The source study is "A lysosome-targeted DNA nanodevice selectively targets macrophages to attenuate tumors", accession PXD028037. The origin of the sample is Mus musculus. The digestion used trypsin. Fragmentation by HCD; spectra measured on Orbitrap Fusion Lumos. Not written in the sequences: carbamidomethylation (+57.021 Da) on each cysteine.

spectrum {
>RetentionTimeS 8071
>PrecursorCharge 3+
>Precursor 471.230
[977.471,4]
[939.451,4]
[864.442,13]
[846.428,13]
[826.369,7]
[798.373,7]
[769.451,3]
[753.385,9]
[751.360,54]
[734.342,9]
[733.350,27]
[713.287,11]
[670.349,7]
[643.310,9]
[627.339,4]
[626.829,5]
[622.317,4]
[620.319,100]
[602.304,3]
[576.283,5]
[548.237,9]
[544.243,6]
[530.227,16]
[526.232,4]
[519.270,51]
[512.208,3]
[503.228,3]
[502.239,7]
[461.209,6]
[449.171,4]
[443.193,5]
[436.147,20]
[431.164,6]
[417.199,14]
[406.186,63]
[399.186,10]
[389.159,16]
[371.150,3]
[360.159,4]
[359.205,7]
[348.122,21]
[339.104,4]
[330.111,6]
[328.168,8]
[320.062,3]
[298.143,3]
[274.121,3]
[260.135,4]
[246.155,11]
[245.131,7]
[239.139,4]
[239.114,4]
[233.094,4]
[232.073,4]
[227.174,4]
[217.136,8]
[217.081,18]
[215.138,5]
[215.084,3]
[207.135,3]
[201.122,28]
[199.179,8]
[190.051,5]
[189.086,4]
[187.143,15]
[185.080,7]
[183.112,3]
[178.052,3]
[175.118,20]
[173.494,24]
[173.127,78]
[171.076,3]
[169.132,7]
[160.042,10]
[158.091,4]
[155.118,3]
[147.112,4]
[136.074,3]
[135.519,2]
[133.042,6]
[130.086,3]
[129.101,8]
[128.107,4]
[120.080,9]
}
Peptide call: TVTDMLMTICAR (very high)
Mods: only the fixed ones
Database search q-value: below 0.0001
Observed mass: 1410.668 Da
Stretches of unproven order: T1-V2, T3-D4
Peak annotations:
immonium C(cam) 133.042
y1-NH3 158.091
a2 173.127
y1 175.118
b2-H2O 183.112
int TI-CO 187.143
int TD-CO 189.086
b2 201.122
int MT-H2O 215.084
int TI 215.138
int TD 217.081
int ML-CO 217.136
int CA 232.073
int MT 233.094
int ML 245.131
y2 246.155
y4^2 260.135
int IC 274.121
int TDM-H2O 330.111
int TDM 348.122
int DML 360.159
y3-NH3 389.159
b4-H2O 399.186
y3 406.186
b4 417.199
int TDML 461.209
y4-NH3 502.239
y4 519.270
b5-H2O 530.227
b5 548.237
y5-H2O 602.304
y5 620.319
b6-H2O 643.310
y6-H2O 733.350
y6-NH3 734.342
y6 751.360
y7-H2O 846.428
y7 864.442
y8-H2O 977.471